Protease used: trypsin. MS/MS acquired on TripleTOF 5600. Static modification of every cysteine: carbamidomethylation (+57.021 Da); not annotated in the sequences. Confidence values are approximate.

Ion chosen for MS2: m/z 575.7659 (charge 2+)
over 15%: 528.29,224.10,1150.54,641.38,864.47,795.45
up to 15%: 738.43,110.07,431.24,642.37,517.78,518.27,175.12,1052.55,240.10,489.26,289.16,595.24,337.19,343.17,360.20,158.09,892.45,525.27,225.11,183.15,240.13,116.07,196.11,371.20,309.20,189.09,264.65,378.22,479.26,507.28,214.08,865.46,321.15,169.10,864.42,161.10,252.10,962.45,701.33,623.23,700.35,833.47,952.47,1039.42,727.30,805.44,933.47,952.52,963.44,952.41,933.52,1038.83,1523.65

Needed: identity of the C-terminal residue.
R, arginine.

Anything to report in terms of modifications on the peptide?
Yes, specifically phosphorylation on S3.

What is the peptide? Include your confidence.
TSS[Phospho]GPLPAAGGR (almost certain, 98%)

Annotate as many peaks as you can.
528.29 (y6); 1150.54 (parent); 641.38 (y7); 864.47 (y10-H3PO4); 795.45 (y9); 738.43 (y8); 431.24 (y5); 175.12 (y1); 289.16 (y3); 343.17 (y4-NH3); 360.20 (y4); 158.09 (y1-NH3); 525.27 (b6-H3PO4); 189.09 (b2); 264.65 (y6++); 169.10 (PA internal); 962.45 (y10); 623.23 (b6)

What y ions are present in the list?
y1, y3, y4, y5, y6, y7, y8, y9 and y10.

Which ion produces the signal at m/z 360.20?
m/z 360.20 is labelled y4, which refers to the last 4 residues (AGGR), charge 1+.

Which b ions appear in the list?
b2 and b6.

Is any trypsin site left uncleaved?
Missed sites: 0.